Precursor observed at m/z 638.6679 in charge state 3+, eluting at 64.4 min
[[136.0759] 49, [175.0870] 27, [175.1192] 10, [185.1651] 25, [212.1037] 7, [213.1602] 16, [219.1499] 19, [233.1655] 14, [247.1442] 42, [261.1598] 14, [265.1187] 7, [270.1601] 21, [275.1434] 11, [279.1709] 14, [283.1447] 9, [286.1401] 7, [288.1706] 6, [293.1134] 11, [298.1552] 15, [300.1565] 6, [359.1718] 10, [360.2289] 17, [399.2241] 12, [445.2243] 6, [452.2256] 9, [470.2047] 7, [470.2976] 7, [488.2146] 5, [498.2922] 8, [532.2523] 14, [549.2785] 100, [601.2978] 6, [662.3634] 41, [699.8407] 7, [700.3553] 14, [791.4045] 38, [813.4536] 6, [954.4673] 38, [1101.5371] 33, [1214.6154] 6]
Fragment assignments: y1 +R at 175.1192, y3 +NY at 452.2256, y4 +P at 549.2785, y4 2+ at 275.1434, y5 +L at 662.3634, y6 +E at 791.4045, y7 +Y at 954.4673, y8 +F at 1101.5371, y9 +I at 1214.6154, b2 +VL at 213.1602, b4 +EG at 399.2241, b5 +V at 498.2922, b7 +W(+15.99)I at 813.4536, y4-NH3 at 532.2523, y10-H2O 2+ at 699.8407, a2 at 185.1651, a5 at 470.2976, PN internal at 212.1037, IF-CO internal at 233.1655, IF internal at 261.1598, YE-CO internal at 265.1187, EGV internal at 286.1401, YE internal at 293.1134, LEG internal at 300.1565, GVW(+15.99) internal at 359.1718, EGVW(+15.99) internal at 488.2146, immonium Y at 136.0759
Match: VLEGVW(+15.99)IFYELPNYR (high)
Error: +5.0 ppm | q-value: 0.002 | Taxon: Homo sapiens | Neutral mass: 1912.982 Da

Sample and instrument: Biological source: Homo sapiens. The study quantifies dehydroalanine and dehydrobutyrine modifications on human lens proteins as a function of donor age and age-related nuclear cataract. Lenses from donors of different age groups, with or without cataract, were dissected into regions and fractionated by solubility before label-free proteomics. Sample details: material: lens fiber cells; extract: urea-soluble fraction; lens region: inner nucleus. The proteins underwent trypsin digestion. Fragmentation was carried out by HCD, with Q Exactive as the instrument.